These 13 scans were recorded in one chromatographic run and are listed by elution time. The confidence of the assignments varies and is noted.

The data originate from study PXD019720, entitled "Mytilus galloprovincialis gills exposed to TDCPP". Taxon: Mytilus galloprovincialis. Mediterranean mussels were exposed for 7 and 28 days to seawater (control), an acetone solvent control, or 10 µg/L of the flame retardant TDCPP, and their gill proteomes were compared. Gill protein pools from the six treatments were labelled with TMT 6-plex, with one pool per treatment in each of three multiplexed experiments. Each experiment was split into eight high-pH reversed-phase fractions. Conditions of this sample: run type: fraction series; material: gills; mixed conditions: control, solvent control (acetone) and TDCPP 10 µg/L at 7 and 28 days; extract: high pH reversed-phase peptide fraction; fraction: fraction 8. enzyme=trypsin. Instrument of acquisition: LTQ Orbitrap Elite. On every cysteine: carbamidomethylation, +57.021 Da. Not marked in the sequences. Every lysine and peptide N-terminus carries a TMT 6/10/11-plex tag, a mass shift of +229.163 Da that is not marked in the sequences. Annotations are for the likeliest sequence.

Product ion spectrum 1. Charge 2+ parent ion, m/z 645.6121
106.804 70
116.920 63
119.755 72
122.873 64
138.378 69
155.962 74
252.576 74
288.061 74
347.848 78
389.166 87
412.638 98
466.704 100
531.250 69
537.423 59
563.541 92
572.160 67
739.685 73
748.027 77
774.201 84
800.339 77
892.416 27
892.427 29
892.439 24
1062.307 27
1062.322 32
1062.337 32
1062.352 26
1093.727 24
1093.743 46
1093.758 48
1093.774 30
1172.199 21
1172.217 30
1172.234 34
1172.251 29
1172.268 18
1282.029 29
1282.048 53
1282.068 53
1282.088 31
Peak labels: nothing assigned
Likeliest peptide: unassigned

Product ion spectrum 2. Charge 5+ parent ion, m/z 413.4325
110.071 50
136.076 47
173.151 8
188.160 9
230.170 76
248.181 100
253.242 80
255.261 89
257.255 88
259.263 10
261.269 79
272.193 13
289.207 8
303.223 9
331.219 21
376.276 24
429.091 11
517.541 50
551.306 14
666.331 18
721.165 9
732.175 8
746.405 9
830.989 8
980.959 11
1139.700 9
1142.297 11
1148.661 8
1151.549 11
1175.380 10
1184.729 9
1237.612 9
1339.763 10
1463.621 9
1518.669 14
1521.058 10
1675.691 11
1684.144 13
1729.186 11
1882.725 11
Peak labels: nothing assigned
Likeliest peptide: no confident match

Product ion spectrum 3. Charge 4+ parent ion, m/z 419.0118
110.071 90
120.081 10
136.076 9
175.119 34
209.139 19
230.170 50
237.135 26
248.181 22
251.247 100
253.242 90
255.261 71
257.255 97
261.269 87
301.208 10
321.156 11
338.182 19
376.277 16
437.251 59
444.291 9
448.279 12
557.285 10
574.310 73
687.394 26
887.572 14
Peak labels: H immonium at 110.071; y4 at 574.310; y3 at 437.251; intact tag at 230.170; y1 at 175.119; y5 at 687.394; y2 at 338.182; b4 at 887.572; y2-NH3 at 321.156; y4-NH3 at 557.285; b4 2+ at 444.291; Y immonium at 136.076
Likeliest peptide: KSVNVLHVYR
Confidence: 98%
Theoretical neutral mass: 1672.0190 Da | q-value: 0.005

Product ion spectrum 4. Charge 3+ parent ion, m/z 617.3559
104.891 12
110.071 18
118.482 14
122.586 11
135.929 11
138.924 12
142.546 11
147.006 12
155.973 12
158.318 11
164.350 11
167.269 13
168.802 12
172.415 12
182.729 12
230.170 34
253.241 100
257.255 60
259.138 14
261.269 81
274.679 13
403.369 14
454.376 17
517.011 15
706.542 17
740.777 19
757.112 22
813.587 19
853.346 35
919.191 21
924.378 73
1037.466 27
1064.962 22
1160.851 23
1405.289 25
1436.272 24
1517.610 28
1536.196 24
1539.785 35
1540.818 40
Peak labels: nothing assigned
Likeliest peptide: unidentified

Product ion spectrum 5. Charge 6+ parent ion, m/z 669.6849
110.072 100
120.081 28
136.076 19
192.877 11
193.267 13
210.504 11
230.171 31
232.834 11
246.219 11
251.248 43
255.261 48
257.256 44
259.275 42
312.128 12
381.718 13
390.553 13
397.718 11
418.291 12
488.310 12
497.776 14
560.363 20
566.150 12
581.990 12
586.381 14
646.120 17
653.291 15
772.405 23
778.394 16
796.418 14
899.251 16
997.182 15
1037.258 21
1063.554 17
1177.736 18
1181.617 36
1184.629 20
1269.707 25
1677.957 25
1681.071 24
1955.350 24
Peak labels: nothing assigned
Likeliest peptide: not identified

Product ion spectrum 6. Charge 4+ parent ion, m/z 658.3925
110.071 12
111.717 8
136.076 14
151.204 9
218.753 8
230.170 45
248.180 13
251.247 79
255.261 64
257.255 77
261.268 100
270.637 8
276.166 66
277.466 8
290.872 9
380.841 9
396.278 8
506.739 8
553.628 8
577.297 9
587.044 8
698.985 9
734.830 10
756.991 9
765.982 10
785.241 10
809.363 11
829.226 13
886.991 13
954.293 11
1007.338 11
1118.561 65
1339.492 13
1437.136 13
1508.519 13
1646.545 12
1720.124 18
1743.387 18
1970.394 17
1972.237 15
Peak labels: y2 at 276.166; y10 at 1118.561; intact tag at 230.170; y7 at 809.363; b7 2+ at 756.991
Likeliest peptide: KVQPPFKPLVTSETDTR
Confidence: 45%

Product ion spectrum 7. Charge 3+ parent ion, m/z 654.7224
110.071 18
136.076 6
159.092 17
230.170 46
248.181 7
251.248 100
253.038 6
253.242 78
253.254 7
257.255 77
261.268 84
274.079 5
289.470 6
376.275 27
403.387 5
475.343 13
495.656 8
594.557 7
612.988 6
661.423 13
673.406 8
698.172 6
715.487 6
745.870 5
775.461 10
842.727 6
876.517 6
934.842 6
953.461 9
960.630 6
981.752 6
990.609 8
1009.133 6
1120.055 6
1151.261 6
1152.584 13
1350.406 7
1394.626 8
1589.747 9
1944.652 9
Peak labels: intact tag at 230.170; y1 at 376.275; W immonium at 159.092; y3 at 661.423; y2 at 475.343; y4 at 775.461; y5 at 876.517; b2 at 715.487
Likeliest peptide: KQANWTNWVK
Confidence: 90%
Theoretical neutral mass: 1961.1456 Da | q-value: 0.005

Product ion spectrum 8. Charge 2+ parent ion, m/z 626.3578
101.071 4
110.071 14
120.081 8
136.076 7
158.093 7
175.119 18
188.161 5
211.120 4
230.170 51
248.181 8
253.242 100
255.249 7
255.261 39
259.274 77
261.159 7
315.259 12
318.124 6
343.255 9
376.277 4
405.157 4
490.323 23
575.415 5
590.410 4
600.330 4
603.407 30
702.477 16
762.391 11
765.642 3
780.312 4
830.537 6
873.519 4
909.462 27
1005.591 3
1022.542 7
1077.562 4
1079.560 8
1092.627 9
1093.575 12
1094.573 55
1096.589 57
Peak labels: intact tag at 230.170; b3 at 603.407; y7 at 909.462; y1 at 175.119; b4 at 702.477; a1 at 315.259; b1 at 343.255; F immonium at 120.081; y1-NH3 at 158.093; b5 at 830.537; y2-NH3 at 318.124; a3 at 575.415; y3-NH3 at 405.157; Q immonium at 101.071
Likeliest peptide: LIFVQSCR
Confidence: 50%
Alternative assignments: LFIVQSCR (25%)
These differ by one swap of neighbours.

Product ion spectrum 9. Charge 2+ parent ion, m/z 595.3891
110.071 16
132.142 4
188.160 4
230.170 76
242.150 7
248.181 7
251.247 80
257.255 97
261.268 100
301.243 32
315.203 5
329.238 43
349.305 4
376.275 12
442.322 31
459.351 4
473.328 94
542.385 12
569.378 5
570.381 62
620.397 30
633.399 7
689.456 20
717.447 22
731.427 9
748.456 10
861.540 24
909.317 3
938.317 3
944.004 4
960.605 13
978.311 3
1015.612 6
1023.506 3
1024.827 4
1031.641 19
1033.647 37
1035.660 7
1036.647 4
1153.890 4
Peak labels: nothing assigned
Likeliest peptide: unidentified

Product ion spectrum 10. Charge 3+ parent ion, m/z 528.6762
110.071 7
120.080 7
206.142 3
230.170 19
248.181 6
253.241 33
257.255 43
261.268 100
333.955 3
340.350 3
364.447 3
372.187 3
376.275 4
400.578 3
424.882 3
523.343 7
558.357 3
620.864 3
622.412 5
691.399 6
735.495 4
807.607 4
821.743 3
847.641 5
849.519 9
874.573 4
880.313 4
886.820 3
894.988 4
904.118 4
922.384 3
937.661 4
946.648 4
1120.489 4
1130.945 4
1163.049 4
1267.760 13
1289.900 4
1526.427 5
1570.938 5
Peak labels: intact tag at 230.170; b3 at 849.519; y2 at 523.343; F immonium at 120.080; y3 at 622.412; y4 at 735.495; y1 at 376.275
Likeliest peptide: FKDIVFK
Confidence: 75%

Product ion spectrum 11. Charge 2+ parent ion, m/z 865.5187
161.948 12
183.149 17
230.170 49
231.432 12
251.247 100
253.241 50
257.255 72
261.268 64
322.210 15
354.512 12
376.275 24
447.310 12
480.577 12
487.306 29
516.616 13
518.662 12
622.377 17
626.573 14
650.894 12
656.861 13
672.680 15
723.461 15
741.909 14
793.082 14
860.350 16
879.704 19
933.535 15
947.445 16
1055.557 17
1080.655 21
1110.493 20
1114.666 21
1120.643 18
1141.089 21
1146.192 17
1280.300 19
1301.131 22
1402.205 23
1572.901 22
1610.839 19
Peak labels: intact tag at 230.170; b3 at 487.306; y1 at 376.275; y7 at 1080.655; b8 at 1120.643; y8 2+ at 622.377; y4 at 723.461; y2 at 447.310
Likeliest peptide: LGSYPIFLYAK
Confidence: 80%

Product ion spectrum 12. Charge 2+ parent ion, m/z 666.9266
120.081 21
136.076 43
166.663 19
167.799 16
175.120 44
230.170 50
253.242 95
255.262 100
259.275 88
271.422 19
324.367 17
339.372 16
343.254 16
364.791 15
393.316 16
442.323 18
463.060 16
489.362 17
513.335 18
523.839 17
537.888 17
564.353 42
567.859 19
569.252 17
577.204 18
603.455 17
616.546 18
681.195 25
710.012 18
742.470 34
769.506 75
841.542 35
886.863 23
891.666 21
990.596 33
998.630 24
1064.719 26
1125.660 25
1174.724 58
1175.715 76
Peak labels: b5 at 769.506; intact tag at 230.170; y1 at 175.120; Y immonium at 136.076; y4 at 564.353; y8 at 990.596; b2 at 442.323; b1 at 343.254
Likeliest peptide: LVVLDYIIR
Confidence: 45%

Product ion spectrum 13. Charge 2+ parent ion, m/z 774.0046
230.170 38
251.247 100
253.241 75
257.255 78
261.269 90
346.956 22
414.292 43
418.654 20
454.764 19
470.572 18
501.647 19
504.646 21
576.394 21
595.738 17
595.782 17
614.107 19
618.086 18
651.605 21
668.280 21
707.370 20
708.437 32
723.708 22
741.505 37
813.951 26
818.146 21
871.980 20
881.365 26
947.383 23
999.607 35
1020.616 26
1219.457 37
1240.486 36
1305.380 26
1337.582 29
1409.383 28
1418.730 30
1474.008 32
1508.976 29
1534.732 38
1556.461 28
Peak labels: b2 at 414.292; intact tag at 230.170; b5 at 741.505; y7 at 1020.616; y3 at 576.394
Likeliest peptide: ALLTLVMSIK
Confidence: 40%